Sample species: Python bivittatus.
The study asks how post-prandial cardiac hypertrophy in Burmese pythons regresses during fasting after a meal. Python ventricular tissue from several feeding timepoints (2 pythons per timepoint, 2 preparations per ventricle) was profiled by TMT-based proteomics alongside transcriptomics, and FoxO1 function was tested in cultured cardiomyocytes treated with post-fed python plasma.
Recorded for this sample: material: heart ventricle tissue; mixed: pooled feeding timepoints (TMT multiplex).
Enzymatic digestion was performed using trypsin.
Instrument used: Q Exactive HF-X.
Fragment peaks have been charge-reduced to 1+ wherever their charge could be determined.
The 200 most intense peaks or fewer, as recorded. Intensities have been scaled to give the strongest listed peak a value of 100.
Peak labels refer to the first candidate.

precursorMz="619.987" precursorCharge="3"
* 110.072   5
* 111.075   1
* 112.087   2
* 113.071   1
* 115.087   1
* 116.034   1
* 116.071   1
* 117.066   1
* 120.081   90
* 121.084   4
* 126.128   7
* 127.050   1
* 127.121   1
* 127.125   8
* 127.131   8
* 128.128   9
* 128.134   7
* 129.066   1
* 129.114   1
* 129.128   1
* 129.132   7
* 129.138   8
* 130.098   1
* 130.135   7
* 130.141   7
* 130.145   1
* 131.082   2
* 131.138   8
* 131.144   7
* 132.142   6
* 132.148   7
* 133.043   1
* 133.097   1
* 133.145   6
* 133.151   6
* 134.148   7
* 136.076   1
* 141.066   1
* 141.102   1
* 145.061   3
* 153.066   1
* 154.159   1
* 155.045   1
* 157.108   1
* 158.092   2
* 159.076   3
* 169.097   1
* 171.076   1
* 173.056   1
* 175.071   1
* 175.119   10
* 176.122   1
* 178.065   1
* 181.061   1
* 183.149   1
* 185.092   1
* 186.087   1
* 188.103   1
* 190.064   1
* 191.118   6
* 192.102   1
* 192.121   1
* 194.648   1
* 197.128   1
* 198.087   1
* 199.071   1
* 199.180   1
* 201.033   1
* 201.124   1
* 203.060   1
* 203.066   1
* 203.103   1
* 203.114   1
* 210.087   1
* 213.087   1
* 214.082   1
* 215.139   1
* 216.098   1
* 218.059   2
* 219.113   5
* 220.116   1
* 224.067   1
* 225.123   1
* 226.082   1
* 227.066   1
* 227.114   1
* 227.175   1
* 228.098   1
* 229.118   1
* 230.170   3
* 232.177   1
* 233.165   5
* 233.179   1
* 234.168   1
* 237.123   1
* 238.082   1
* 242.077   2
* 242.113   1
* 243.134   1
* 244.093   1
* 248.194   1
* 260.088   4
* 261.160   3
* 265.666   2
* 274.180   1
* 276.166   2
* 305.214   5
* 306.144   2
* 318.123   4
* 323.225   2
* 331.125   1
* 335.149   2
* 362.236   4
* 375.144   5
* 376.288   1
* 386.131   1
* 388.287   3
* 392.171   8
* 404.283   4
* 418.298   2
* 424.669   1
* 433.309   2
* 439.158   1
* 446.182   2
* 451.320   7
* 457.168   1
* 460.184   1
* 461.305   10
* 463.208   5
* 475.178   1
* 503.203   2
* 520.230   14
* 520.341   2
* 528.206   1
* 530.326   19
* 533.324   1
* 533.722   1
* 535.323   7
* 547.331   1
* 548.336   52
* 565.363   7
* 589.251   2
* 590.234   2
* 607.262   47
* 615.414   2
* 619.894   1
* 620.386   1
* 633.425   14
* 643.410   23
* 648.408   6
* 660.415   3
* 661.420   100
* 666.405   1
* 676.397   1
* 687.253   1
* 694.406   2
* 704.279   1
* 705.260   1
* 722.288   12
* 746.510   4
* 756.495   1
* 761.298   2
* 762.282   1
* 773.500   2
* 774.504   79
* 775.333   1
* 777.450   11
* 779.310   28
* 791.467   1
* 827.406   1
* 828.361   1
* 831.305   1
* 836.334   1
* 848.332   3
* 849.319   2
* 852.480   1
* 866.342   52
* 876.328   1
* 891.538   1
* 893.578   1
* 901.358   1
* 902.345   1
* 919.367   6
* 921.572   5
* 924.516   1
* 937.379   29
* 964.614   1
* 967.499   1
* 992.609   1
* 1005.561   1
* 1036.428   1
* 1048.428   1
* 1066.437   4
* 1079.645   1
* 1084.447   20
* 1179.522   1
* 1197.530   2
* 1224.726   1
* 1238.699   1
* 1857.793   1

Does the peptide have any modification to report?
Yes, it carries a TMTpro tag on the N-terminus and carbamidomethylation on C15.

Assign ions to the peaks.
175.119 y1 +R
335.149 y2 +C[+57.0215]
392.171 y3 +G
463.208 y4 +A
520.230 y5 +G
607.262 y6 +S
722.288 y7 +D
779.310 y8 +G
866.342 y9 +S
937.379 y10 +A
1084.447 y11 +F
1197.530 y12 +L
362.236 b1 +[+304.2071]-G
461.305 b2 +V
548.336 b3 +S
661.420 b4 +I
774.504 b5 +L
921.572 b6 +F
992.609 b7 +A
1079.645 b8 +S
157.108 y1-H2O
158.092 y1-NH3
318.123 y2-NH3
375.144 y3-NH3
446.182 y4-NH3
503.203 y5-NH3
589.251 y6-H2O
590.234 y6-NH3
704.279 y7-H2O
705.260 y7-NH3
761.298 y8-H2O
762.282 y8-NH3
848.332 y9-H2O
849.319 y9-NH3
424.669 y9-H2O 2+
919.367 y10-H2O
460.184 y10-H2O 2+
1066.437 y11-H2O
533.722 y11-H2O 2+
1179.522 y12-H2O
530.326 b3-H2O
643.410 b4-H2O
756.495 b5-H2O
433.309 a2
520.341 a3
633.425 a4
746.510 a5
893.578 a6
964.614 a7
117.066 internal-SG-CO
127.050 internal-SG-H2O
129.066 internal-GA
131.082 internal-AS-CO
141.066 internal-AS-H2O
145.061 internal-SG
159.076 internal-AS
173.056 internal-GD
175.071 internal-DS-CO
186.087 internal-GAG
190.064 internal-GC[+57.0215]-CO
191.118 internal-FA-CO
198.087 internal-ASG-H2O
199.180 internal-IL-CO
201.124 internal-SI
203.066 internal-DS
216.098 internal-ASG
218.059 internal-GC[+57.0215]
219.113 internal-FA
227.175 internal-IL
233.165 internal-LF-CO
242.077 internal-SGD-H2O
260.088 internal-SGD
261.160 internal-LF
306.144 internal-FAS
331.125 internal-ASGD
112.087 imm R-NH3
120.081 imm F
129.114 imm R
133.043 imm C(cam)
305.214 cleaved tag
126.128 reporter
127.121 reporter
127.125 reporter
127.131 reporter
128.128 reporter
128.134 reporter
129.128 reporter
129.132 reporter
129.138 reporter
130.135 reporter
130.141 reporter
130.145 reporter
131.138 reporter
131.144 reporter
132.142 reporter
132.148 reporter
133.145 reporter
133.151 reporter
134.148 reporter
121.084 imm F M+1
176.122 y1 M+1
192.121 internal-FA-CO M+1
220.116 internal-FA M+1
234.168 internal-LF-CO M+1

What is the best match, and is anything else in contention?
[+304.2071]-GVSILFASGDSGAGC[+57.0215]R - 99%

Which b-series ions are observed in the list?
b1, b2, b3, b4, b5, b6, b7 and b8.

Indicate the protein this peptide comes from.
Tripeptidyl-peptidase 1 (TPP1, A0A9F3QV83), residues 347 to 362.